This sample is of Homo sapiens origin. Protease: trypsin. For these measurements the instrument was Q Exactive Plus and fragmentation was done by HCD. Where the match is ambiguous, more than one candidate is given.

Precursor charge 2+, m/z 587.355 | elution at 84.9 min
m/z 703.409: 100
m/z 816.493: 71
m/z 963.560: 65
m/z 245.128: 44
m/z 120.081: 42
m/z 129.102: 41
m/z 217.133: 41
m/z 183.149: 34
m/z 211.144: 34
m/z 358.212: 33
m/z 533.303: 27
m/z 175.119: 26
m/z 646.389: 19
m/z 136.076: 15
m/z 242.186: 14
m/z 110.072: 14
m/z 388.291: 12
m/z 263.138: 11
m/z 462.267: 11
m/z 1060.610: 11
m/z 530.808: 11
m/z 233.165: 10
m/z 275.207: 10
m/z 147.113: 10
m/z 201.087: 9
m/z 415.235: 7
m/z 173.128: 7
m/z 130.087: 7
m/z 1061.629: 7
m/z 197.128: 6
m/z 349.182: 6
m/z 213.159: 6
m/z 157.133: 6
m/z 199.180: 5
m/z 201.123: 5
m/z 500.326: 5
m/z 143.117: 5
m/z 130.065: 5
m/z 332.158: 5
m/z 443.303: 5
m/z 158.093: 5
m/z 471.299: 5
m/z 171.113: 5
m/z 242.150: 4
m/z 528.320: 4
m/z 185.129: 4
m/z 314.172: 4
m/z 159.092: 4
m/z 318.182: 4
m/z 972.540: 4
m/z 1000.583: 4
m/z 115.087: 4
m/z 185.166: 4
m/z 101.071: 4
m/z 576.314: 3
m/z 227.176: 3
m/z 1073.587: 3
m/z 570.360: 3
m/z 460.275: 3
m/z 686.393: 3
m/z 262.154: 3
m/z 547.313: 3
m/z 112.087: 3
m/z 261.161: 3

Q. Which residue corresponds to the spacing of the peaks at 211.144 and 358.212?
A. The difference is 147.068, which corresponds to phenylalanine (F), residue mass 147.068.

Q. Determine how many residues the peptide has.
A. 11 residues.

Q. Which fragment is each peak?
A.
| m/z | ion |
|---|---|
| 112.087 | imm. R-NH3 |
| 120.081 | imm. F |
| 143.117 | internal LG-CO |
| 157.133 | internal LA-CO |
| 158.093 | y1-NH3 |
| 171.113 | internal LG |
| 173.128 | internal LS-CO |
| 175.119 | y1 |
| 183.149 | a2 |
| 185.129 | internal LA |
| 201.123 | internal LS |
| 211.144 | b2 |
| 217.133 | internal PF-CO |
| 233.165 | internal FL-CO |
| 242.150 | internal GLA |
| 245.128 | internal PF |
| 261.161 | internal FL |
| 262.154 | y2 |
| 318.182 | internal FLG |
| 332.158 | y3-NH3 |
| 349.182 | y3 |
| 358.212 | b3 |
| 415.235 | internal PFLG |
| 443.303 | a4 |
| 462.267 | y4 |
| 471.299 | b4 |
| 500.326 | a5 |
| 528.320 | b5 |
| 530.808 | y10^2 |
| 533.303 | y5 |
| 646.389 | y6 |
| 703.409 | y7 |
| 816.493 | y8 |
| 963.560 | y9 |
| 1060.610 | y10 |

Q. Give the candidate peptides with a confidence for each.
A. LPFLGLALSSR
How sure: 99%
Other contenders: none found

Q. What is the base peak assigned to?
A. At m/z 703.409 the ion is y7, which denotes the last 7 residues (GLALSSR), charge 1+.